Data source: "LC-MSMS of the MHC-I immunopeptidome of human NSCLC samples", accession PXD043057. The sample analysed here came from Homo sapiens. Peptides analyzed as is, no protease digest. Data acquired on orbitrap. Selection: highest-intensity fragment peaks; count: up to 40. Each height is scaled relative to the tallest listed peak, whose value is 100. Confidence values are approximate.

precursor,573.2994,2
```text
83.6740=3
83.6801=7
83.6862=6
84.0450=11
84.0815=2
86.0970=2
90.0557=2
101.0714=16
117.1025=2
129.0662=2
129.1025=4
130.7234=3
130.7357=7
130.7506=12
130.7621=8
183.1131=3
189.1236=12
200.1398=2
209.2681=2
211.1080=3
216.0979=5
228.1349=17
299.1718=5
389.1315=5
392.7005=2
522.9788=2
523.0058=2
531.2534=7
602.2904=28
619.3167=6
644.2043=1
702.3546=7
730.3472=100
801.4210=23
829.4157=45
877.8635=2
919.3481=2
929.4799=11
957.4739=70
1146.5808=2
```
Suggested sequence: RESTGAQVQVA - very strong
Modifications: none
Formula: C46H80N16O18
Calculated mass: 1144.5836 Da
Error: +0.5 ppm
Share of listed intensity explained: 80%
Cleavages seen: 6 of 10
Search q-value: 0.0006
Precursor neutral mass: 1144.584 Da
Stretches of unproven order: R1-G5
Assignments:
```text
83.6740=3 "unassigned"
83.6801=7 "unassigned"
83.6862=6 "unassigned"
84.0450=11 "imm(E-H2O)"
84.0815=2 "unassigned"
86.0970=2 "unassigned"
90.0557=2 "y1"
101.0714=16 "imm(Q)"
117.1025=2 "unassigned"
129.0662=2 "internal-GA"
129.1025=4 "unassigned"
130.7234=3 "unassigned"
130.7357=7 "unassigned"
130.7506=12 "unassigned"
130.7621=8 "unassigned"
183.1131=3 "unassigned"
189.1236=12 "y2"
200.1398=2 "internal-QV-CO"
209.2681=2 "unassigned"
211.1080=3 "unassigned"
216.0979=5 "unassigned"
228.1349=17 "internal-QV"
299.1718=5 "y3-H2O"
389.1315=5 "unassigned"
392.7005=2 "unassigned"
522.9788=2 "unassigned"
523.0058=2 "unassigned"
531.2534=7 "b5"
602.2904=28 "b6"
619.3167=6 "unassigned"
644.2043=1 "unassigned"
702.3546=7 "a7"
730.3472=100 "b7"
801.4210=23 "a8"
829.4157=45 "b8"
877.8635=2 "unassigned"
919.3481=2 "unassigned"
929.4799=11 "a9"
957.4739=70 "b9"
1146.5808=2 "unassigned"
```